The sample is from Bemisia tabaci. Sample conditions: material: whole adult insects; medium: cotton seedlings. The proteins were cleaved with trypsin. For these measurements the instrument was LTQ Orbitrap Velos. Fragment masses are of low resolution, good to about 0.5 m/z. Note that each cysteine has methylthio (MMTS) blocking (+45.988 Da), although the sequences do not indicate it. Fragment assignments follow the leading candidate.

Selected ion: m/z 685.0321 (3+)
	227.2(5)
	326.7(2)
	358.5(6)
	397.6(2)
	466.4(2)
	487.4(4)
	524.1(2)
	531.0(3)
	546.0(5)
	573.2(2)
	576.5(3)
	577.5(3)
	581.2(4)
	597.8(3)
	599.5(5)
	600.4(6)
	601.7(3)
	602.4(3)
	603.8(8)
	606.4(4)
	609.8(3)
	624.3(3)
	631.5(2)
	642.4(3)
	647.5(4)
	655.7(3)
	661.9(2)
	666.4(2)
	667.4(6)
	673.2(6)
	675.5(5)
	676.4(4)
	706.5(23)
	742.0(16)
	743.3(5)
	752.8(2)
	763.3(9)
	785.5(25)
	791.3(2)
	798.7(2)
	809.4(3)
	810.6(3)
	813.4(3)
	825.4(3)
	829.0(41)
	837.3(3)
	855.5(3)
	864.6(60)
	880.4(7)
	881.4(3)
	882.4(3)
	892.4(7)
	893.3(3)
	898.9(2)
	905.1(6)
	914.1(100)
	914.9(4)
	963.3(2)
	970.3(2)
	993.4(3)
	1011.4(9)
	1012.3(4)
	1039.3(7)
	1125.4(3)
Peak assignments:
581.2	y_5
809.4	y_7
993.4	y_9
706.5	y_13^2+
742.0	y_14^2+
785.5	y_15^2+
829.0	y_16^2+
864.6	y_17^2+
914.1	y_18^2+
227.2	b_2
642.4	b_7
963.3	b_10
791.3	y_7-H2O
624.3	b_7-H2O
Proposed sequence: ILVASSAPDSPIAEVSISFK + a sodium ion in place of a proton (+21.982 Da) (site open) (high)
Precursor neutral mass: 2052.074 Da